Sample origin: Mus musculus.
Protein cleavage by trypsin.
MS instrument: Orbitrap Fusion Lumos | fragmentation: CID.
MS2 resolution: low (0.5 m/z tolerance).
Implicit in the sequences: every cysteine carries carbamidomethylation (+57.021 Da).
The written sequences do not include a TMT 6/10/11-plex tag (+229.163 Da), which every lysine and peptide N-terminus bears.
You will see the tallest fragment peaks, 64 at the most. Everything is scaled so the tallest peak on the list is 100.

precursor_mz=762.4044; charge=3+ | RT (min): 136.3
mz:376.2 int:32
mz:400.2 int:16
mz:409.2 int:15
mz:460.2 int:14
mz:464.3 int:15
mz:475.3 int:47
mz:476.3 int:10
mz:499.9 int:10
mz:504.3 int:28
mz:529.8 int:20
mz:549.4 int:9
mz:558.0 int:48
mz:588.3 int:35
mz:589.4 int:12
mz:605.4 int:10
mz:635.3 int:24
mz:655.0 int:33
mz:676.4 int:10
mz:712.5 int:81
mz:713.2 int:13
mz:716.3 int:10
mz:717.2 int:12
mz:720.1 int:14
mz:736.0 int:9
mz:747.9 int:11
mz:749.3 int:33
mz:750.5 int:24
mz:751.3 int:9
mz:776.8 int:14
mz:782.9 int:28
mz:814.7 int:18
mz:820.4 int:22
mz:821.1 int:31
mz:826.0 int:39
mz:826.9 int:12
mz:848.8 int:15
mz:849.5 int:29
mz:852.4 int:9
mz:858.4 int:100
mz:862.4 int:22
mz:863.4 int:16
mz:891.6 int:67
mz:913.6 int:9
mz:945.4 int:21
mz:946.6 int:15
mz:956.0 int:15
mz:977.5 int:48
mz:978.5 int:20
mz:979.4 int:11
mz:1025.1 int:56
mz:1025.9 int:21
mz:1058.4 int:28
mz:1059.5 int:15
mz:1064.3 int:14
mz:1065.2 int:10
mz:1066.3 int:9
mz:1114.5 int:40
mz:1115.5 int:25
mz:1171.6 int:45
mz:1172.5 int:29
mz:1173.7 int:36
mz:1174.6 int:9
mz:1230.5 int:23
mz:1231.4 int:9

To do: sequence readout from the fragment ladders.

Precursor m/z 762.4044 at 3+ works out to 2284.191 Da neutral mass.

Beginning at water plus a proton (19.018), read the y ions from the C-terminus:
y1 376.2: +357.2 = K(+229.16)
y2 504.3: +128.1 = Q
y3 635.3: +131.0 = M
y4 749.3: +114.0 = N
y5 862.4: +113.1 = L/I
y6 977.5: +115.1 = D
y7 1114.5: +137.0 = H
Difference between MH+ and the last y ion: 1170.7 = residues not identified by this step

The b series goes from the N-terminus, and its starting value is a proton (1.007):
b2 460.2: +459.2 = a gap consistent with D + D, or E + T, or M + V, after taking off the terminal +229.16
b3 588.3: +128.1 = Q
b4 716.3: +128.0 = Q
b6 945.4: +229.1 = a gap consistent with D + N, or Q + T
b7 1058.4: +113.0 = L/I
b8 1171.6: +113.2 = L/I

So far the sequence reads <gap 459.2>QQ<gap 229.1>LLHDLNMQK, with masses in place of the unread parts. L is written for L/I.

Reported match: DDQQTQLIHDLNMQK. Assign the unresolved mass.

The gap of 459.2 is (+229.16)-DD, calculated 459.217.
The gap of 229.1 is TQ, calculated 229.106.
Its calculated mass is 2284.189 Da, and the precursor gives 2284.191.

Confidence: secure, 99%
Fragment ions: 712.5 (b10^2), 891.6 (b13^2), 558.0 (y7^2), 977.5 (y6), 1171.6 (b8), 1114.5 (y7), 826.0 (b12^2), 588.3 (b3), 749.3 (y4), 655.0 (b9^2), 376.2 (y1), 1172.5 (b8 M+1), 849.5 (y12^2), 1058.4 (b7), 504.3 (y2), 1115.5 (y7 M+1), 635.3 (y3), 862.4 (y5), 945.4 (b6), 978.5 (y6 M+1), 529.8 (b7^2), 863.4 (y5 M+1), 1059.5 (b7 M+1), 460.2 (b2), 589.4 (b3 M+1), 716.3 (b4), 913.6 (y13^2)